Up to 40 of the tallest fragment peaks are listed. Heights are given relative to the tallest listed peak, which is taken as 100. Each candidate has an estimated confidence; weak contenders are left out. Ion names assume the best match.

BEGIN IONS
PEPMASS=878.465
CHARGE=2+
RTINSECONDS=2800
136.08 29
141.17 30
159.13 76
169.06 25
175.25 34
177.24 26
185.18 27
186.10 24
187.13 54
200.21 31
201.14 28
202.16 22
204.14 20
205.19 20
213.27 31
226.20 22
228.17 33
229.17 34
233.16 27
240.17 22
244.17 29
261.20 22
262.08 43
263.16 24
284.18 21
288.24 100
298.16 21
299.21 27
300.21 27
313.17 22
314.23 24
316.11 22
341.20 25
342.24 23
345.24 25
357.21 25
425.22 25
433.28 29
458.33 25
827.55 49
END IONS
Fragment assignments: 175.25 = y1 +R | 288.24 = y2 +I | 827.55 = y7 | 187.13 = b2 +SV | 300.21 = b3 +L | 169.06 = b2-H2O | 159.13 = a2
Best match: SVLPAGFQEPDVIDIR 0.90
Mods: none | Chemical formula: C79H126N20O25 | Theoretical neutral mass: 1754.9203 Da | Share of listed intensity explained: 30% | Bonds covered: 5 of 15 | Protein match: Uncharacterized protein LOC727081 isoform X1 (727081, A0A7M7SRN9) | Location: 264-279 | Protein's organism: Apis mellifera

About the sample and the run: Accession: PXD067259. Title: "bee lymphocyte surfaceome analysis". The biological material was derived from Apis mellifera. Recorded for this sample: material: hemocytes; extract: cell-surface tryptic shaving peptides. Digest: trypsin. Instrument: Orbitrap Exploris 240 (fragmentation by HCD). MS2 resolution: low (0.5 m/z tolerance).